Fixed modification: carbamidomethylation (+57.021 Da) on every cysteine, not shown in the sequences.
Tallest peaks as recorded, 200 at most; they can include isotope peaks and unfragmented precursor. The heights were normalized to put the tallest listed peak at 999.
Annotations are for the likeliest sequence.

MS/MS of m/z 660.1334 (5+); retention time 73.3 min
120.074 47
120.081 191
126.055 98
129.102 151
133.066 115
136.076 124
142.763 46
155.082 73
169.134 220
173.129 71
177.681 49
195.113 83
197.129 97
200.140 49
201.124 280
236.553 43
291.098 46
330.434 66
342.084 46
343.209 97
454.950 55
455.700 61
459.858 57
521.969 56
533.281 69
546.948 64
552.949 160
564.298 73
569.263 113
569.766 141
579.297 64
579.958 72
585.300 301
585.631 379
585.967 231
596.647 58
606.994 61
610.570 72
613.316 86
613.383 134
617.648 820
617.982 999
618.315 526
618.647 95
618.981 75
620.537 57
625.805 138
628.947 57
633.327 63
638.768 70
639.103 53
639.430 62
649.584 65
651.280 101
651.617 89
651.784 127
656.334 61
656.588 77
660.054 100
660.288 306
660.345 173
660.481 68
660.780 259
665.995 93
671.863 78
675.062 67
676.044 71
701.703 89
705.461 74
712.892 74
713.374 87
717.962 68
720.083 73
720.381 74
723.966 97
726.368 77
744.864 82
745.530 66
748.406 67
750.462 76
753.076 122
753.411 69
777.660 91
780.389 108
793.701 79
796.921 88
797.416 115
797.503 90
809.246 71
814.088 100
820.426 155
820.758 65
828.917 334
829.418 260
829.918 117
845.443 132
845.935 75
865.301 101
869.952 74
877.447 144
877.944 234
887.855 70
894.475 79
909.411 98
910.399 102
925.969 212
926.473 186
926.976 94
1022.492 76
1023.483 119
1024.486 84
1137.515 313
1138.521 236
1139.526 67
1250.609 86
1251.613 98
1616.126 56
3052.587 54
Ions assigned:
y13 2+ 744.864
y14 2+ +A 780.389
y15 2+ +P 828.917
y15 3+ 552.949
y16 2+ +P 877.447
y16 3+ 585.300
y17 2+ +P 925.969
y17 3+ 617.648
b8 910.399
b8 2+ 455.700
b9 +L 1023.483
b10 +N 1137.515
b10 2+ 569.263
b11 +I 1250.609
b11 2+ 625.805
y9-H2O 2+ 564.298
y15-CH4SO 2+ 796.921
y16-CH4SO 2+ 845.443
a2 201.124
b10 2+ isotope 569.766
y16 3+ isotope 585.631
y16 3+ 2nd isotope 585.967
y17 3+ isotope 617.982
y17 3+ 2nd isotope 618.315
y17 3+ 3rd isotope 618.647
y15-CH4SO 2+ isotope 797.416
y15 2+ isotope 829.418
y15 2+ 2nd isotope 829.918
y16 2+ isotope 877.944
y17 2+ isotope 926.473
y17 2+ 2nd isotope 926.976
b9 isotope 1024.486
b10 isotope 1138.521
b10 2nd isotope 1139.526
b11 isotope 1251.613
Best candidate: DLSDVHQDLNIPVPPPASAANEPNAKRQRM[Oxidation], probability 0.90
Mods: oxidation on M30
Formula: C139H226N44O47S
Calculated mass: 3295.6368 Da
Bonds covered: 9 of 29
Protein: Proteasome activator complex subunit 3 isoform X1 (LOC113498463, A0A7E5W0X8)
Organism: Trichoplusia ni
Precursor neutral mass: 3295.631 Da
Residues the ladder does not order: D1-D8, P12-V13, S18-M30

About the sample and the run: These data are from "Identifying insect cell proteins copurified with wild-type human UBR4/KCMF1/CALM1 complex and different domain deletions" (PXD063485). Sample from Trichoplusia ni. Experimental condition: strain: High Five cells; material: purified recombinant human UBR4/KCMF1/CALM1 complex with copurified insect proteins; extract: HisTrap affinity and size-exclusion purification. Proteolytic enzyme: Asp-N. Precursors were fragmented using HCD; instrument: Orbitrap Exploris 480.